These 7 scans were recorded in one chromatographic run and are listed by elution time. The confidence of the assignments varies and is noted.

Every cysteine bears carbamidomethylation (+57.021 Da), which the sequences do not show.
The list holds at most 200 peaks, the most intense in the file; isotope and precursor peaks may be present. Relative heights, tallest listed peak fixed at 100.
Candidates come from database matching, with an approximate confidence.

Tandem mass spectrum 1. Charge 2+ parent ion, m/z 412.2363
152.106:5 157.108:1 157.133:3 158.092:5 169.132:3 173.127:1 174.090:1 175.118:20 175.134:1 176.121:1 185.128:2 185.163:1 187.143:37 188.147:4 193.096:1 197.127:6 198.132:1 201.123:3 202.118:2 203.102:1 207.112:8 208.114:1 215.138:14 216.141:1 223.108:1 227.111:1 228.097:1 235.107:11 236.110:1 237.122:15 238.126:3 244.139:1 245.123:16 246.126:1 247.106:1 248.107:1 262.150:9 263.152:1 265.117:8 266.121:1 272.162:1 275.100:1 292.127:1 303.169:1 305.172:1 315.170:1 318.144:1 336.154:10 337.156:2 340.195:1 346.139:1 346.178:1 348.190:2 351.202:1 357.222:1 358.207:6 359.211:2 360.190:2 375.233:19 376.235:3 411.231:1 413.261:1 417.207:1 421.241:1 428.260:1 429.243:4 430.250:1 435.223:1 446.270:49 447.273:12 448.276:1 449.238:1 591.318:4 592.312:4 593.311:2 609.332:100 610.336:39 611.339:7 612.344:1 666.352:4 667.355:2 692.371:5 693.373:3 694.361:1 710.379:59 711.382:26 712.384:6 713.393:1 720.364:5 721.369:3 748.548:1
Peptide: LTYAISR
Reliability: 98%
Modifications: none
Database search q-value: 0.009
Matched peaks:
y1 175.118
y2 262.150
y3 375.233
y4 446.270
y5 609.332
y5++ 305.172
y6 710.379
b2 215.138
b4 449.238
y1-H2O 157.108
y1-NH3 158.092
y2-H2O 244.139
y2-NH3 245.123
y3-H2O 357.222
y3-NH3 358.207
y4-H2O 428.260
y4-NH3 429.243
y5-H2O 591.318
y6-H2O 692.371
b2-H2O 197.127
b3-H2O 360.190
a2 187.143
a4 421.241
int. AI-CO 157.133
int. IS-CO 173.127
int. AI 185.128
int. IS 201.123
int. YA-CO 207.112
int. YA 235.107
int. TY-CO 237.122
int. TY-H2O 247.106
int. TY 265.117
int. TYA-H2O 318.144
int. TYA 336.154
int. YAI 348.190
int. YAIS 435.223
y1 isotope 176.121
a2 isotope 188.147
b2-H2O isotope 198.132
int. YA-CO isotope 208.114
b2 isotope 216.141
int. YA isotope 236.110
int. TY-CO isotope 238.126
y2-NH3 isotope 246.126
y2 isotope 263.152
int. TY isotope 266.121
int. TYA isotope 337.156
y3-NH3 isotope 359.211
y3 isotope 376.235
y4-NH3 isotope 430.250
y4 isotope 447.273
y4 2nd isotope 448.276
y5 isotope 610.336
y5 2nd isotope 611.339
y5 3rd isotope 612.344
y6-H2O isotope 693.373
y6 isotope 711.382
y6 2nd isotope 712.384
y6 3rd isotope 713.393

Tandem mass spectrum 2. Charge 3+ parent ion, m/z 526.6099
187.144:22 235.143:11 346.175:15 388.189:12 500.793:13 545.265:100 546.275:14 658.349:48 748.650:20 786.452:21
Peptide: EGEYVTIKLPSGER
Reliability: 90%
Modifications: none
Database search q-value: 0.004
Matched peaks:
y5 545.265
y6 658.349
y7 786.452
y9++ 500.793

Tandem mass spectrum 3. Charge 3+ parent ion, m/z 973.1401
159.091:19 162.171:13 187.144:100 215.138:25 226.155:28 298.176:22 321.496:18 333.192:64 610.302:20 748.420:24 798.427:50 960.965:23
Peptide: TITFM[Oxidation]PKPIFNDNGSGM[Oxidation]HVHQSIWK
Reliability: 60%
Matched peaks:
y2 333.192
y6 798.427
b2 215.138
b5 610.302
b3-H2O 298.176
a2 187.144
int. PK 226.155
imm. W 159.091

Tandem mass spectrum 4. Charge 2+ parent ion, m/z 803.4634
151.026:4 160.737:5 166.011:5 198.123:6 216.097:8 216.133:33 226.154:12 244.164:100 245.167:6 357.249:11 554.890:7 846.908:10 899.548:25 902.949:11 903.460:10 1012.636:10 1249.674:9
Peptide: SKTNYLTQSLLLPK
Reliability: 90%
Modifications: none
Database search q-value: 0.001
Matched peaks:
y2 244.164
y3 357.249
y8 899.548
y9 1012.636
b2 216.133
b11 1249.674
y2-H2O 226.154
b2-H2O 198.123
int. TN 216.097
y2 isotope 245.167

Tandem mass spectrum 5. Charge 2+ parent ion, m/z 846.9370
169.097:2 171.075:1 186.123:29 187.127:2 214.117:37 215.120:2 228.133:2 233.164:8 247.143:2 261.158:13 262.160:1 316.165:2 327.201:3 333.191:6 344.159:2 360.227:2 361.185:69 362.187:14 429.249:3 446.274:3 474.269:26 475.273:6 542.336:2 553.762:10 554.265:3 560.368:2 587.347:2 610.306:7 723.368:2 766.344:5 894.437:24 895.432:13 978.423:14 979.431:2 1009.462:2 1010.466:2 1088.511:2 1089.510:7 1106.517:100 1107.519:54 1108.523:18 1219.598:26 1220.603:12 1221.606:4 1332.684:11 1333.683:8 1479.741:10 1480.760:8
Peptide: NVFLLPDGNGEFSRK
Reliability: 99%
Modifications: none
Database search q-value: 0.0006
Matched peaks:
y6 723.368
y8 894.437
y9 1009.462
y10 1106.517
y10++ 553.762
y11 1219.598
y11++ 610.306
y12 1332.684
y13 1479.741
b2 214.117
b3 361.185
b4 474.269
b5 587.347
y10-H2O 1088.511
b3-NH3 344.159
a2 186.123
a3 333.191
a4 446.274
int. FL-CO 233.164
int. VF 247.143
int. FL 261.158
int. VFL 360.227
a2 isotope 187.127
b2 isotope 215.120
int. FL isotope 262.160
b3 isotope 362.187
b4 isotope 475.273
y10++ isotope 554.265
y9 isotope 1010.466
y10 isotope 1107.519
y10 2nd isotope 1108.523
y11 isotope 1220.603
y11 2nd isotope 1221.606
y12 isotope 1333.683

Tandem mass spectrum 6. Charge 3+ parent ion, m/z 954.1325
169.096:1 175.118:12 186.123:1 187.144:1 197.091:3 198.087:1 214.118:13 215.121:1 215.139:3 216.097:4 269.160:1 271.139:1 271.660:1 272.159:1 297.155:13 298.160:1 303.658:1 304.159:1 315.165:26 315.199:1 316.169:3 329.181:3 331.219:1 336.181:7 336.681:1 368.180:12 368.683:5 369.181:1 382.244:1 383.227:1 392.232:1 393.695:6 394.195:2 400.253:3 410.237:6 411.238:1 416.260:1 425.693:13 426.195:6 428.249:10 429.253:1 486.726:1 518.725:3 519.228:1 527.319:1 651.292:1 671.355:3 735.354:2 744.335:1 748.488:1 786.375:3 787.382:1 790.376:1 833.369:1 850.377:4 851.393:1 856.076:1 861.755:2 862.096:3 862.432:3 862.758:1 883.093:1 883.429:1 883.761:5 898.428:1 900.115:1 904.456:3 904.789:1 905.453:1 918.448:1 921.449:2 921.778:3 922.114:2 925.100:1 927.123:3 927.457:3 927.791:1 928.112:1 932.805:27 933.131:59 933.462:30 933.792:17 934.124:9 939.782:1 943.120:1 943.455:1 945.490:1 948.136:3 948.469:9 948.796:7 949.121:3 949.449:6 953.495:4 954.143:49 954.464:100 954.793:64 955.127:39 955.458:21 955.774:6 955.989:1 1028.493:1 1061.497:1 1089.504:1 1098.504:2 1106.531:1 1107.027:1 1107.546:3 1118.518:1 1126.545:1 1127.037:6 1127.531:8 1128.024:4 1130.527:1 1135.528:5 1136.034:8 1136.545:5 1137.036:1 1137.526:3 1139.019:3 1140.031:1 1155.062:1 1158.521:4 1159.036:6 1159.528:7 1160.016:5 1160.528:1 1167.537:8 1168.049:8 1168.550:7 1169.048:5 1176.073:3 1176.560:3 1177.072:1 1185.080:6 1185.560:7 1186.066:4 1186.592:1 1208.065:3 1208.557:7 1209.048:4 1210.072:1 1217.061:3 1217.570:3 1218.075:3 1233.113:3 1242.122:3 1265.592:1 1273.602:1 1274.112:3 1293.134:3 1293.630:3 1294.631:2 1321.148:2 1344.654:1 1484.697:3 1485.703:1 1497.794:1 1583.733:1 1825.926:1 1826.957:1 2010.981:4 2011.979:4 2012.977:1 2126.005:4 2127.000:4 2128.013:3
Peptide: VNTLVGSALEAVRGEQAEADDEQM[Oxidation]RR
Reliability: 90%
Modifications: oxidation on M24
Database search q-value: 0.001
Matched peaks:
y1 175.118
y2 331.219
y4++ 303.658
y5 735.354
y5++ 368.180
y6 850.377
y6++ 425.693
y8++ 518.725
y20++ 1139.019
y21++ 1167.537
y22++ 1217.061
y23++ 1273.602
y24+++ 883.093
b2 214.118
b3 315.165
b4 428.249
b5 527.319
b20 2010.981
b21 2126.005
b24++ 1265.592
y4-CH4SO++ 271.660
y5-CH4SO 671.355
y5-CH4SO++ 336.181
y6-CH4SO++ 393.695
y8-CH4SO++ 486.726
y20-CH4SO++ 1107.027
y20-NH3++ 1130.527
y21-H2O++ 1158.521
y21-NH3++ 1159.036
y22-H2O++ 1208.065
y22-NH3++ 1208.557
b2-NH3 197.091
b3-H2O 297.155
b4-H2O 410.237
b18-NH3++ 904.456
a2 186.123
a4 400.253
parent-H2O+++ 948.136
parent-NH3+++ 948.469
int. TL-CO 187.144
int. NT-H2O 198.087
int. TL 215.139
int. NT 216.097
int. SAL 272.159
int. NTL 329.181
b2 isotope 215.121
b3-H2O isotope 298.160
b3 isotope 316.169
y5-CH4SO++ isotope 336.681
y5++ isotope 368.683
y5++ 2nd isotope 369.181
y6-CH4SO++ isotope 394.195
b4-H2O isotope 411.238
y6++ isotope 426.195
b4 isotope 429.253
y8++ isotope 519.228
y24+++ isotope 883.429
parent-NH3+++ isotope 948.796
y21-NH3++ isotope 1159.528
y21++ isotope 1168.049
y21++ 2nd isotope 1168.550
y21++ 3rd isotope 1169.048
y22-NH3++ isotope 1209.048
y22++ isotope 1217.570
y22++ 2nd isotope 1218.075
y23++ isotope 1274.112
b20 isotope 2011.979
b20 2nd isotope 2012.977
b21 isotope 2127.000
b21 2nd isotope 2128.013

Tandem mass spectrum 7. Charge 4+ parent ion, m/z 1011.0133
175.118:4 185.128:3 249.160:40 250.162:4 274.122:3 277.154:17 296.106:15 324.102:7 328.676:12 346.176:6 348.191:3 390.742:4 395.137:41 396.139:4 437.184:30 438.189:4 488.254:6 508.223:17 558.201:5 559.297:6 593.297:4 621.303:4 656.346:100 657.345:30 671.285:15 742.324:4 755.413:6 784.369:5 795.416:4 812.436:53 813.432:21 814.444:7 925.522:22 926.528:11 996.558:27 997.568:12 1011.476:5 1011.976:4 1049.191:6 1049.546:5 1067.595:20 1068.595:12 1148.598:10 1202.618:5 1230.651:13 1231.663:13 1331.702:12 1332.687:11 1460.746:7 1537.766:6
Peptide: YICYALLAGDASVLNDRCLNGLKETYAALGVPAGNAAR
Reliability: 90%
Modifications: only the fixed ones
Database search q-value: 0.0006
Matched peaks:
y1 175.118
y5 488.254
y6 559.297
y7 656.346
y7++ 328.676
y8 755.413
y9 812.436
y10 925.522
y11 996.558
y12 1067.595
y13 1230.651
y14 1331.702
y15 1460.746
b2 277.154
b3 437.184
b5 671.285
b6 784.369
y9-NH3 795.416
a2 249.160
int. AL 185.128
int. IC 274.122
int. CY-CO 296.106
int. CY 324.102
int. YAL 348.191
int. CYA 395.137
int. ICYA 508.223
a2 isotope 250.162
int. CYA isotope 396.139
b3 isotope 438.189
y7 isotope 657.345
y9 isotope 813.432
y10 isotope 926.528
y11 isotope 997.568
y12 isotope 1068.595
y13 isotope 1231.663

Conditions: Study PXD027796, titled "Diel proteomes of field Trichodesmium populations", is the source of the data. Field populations of the nitrogen-fixing cyanobacterium Trichodesmium were sampled over a diel cycle in the subtropical Atlantic to follow day-night oscillations of the proteome. Colonies were collected in biological triplicate at several time points, and the study asks how photosynthesis and nitrogen fixation can occur together during the day. Hand-picked colonies rinsed in filtered seawater, collected on 0.2 µm filters and flash frozen; SDS protein extraction, tube-gel trypsin digestion; 4 h C18 nanoLC gradient on a Q Exactive HF, MS1 m/z 380-1280, data-dependent acquisition. Sample conditions: organism: Trichodesmium; material: colonies of mixed morphology; setting: open ocean surface, subtropical Atlantic; extract: SDS protein extract, tryptic digest. Proteins were cut into peptides with trypsin. Acquired on Q Exactive HF.